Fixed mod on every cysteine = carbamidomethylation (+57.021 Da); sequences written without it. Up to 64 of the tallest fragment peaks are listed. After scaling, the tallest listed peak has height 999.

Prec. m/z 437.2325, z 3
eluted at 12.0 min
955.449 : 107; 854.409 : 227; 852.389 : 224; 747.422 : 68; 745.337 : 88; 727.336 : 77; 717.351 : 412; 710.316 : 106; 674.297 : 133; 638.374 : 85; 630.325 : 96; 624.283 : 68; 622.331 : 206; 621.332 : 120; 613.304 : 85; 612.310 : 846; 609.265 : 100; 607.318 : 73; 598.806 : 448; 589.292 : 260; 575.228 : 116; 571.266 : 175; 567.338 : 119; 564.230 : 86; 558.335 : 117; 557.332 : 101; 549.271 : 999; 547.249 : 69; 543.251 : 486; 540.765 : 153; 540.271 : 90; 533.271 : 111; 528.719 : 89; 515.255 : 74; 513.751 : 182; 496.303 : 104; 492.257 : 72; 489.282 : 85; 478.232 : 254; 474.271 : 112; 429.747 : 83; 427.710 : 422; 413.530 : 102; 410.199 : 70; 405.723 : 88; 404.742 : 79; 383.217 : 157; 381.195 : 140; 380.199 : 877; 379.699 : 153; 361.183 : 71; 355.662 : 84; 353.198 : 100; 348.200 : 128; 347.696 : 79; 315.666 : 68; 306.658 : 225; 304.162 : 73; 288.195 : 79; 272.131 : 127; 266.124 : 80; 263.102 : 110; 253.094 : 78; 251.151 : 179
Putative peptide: IVAATHQDLDAR - 99%
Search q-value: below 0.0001 | Order not shown by the fragments: D10-R12
Fragment matches: 361.183 y3, 410.199 b8-17^2+, 427.710 y7^2+, 474.271 y4, 478.232 y8^2+, 513.751 y9^2+, 540.271 y10-18^2+, 540.765 y10-17^2+, 549.271 y10^2+, 589.292 y5, 598.806 y11^2+, 717.351 y6, 854.409 y7, 955.449 y8

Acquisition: The analysed material came from Myxococcus xanthus DK 1622. Digestion enzyme: trypsin. The spectra come from Orbitrap Exploris 480, and fragmentation was by HCD.